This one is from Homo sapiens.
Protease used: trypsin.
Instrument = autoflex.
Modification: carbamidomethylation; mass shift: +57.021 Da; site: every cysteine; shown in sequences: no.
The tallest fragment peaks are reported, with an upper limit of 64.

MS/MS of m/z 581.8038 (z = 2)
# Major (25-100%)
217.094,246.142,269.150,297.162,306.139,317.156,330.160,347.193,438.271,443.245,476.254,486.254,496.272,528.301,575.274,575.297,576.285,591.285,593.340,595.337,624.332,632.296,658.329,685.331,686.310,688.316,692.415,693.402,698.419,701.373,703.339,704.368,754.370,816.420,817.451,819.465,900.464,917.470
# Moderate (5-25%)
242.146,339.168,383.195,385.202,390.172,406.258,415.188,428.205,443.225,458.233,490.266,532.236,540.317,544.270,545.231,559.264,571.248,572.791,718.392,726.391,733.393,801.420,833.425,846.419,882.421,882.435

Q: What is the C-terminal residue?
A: N, asparagine.

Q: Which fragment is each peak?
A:
- internal GAI, 242.15
- y2+, 246.14
- y3-NH3+, 330.16
- y3+, 347.19
- internal NFGA, 390.17
- b4+, 428.21
- y4-NH3+, 443.25
- p-H2O++, 572.79
- b5+, 575.27
- b6+, 632.30
- b7-H2O+, 685.33
- b7-NH3+, 686.31
- b7+, 703.34
- b8+, 816.42
- b9-NH3+, 900.46
- b9+, 917.47

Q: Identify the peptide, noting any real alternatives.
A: AELNFGAITLN, confident, 99%

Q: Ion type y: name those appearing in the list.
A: y2 and y3.

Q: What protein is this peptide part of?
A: Argininosuccinate lyase (ASL, P04424), residues 218 to 228.

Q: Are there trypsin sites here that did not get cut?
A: None present.

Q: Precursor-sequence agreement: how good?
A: -8.5 ppm, based on a calculated m/z of 581.8088.